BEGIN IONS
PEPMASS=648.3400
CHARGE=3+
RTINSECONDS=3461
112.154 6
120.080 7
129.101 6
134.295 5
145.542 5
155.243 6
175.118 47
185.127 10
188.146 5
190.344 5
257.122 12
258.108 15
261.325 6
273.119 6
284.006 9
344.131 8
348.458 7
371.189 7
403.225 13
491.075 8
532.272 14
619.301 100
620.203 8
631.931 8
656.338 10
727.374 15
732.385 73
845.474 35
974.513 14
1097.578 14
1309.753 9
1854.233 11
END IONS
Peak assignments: 175.118 y1; 403.225 y3; 532.272 y4; 619.301 y5; 732.385 y6; 845.474 y7; 974.513 y8; 185.127 b2; 656.338 b6; 727.374 b7; 1097.578 b10; 273.119 y2-NH3; 257.122 int(QQ); 258.108 int(QE); 371.189 int(LQE)
Suggested sequence: LAQQSQALQELISELDR isolated at M+1
Confidence: very likely, 85%
Theoretical neutral mass: 1941.0167 Da
Bonds covered: 10 of 16
From protein: E3 ubiquitin-protein ligase TRIM21 (TRIM21, P19474)
Location: 218-234
Species: Homo sapiens
Observed mass: 1941.998 Da (M+1 peak)
Stretches of unproven order: L1-A2, Q3-Q6, L8-Q9, L15-D16

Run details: The sample was prepared from Homo sapiens. The sample was digested using trypsin. Which fragmentation method? HCD.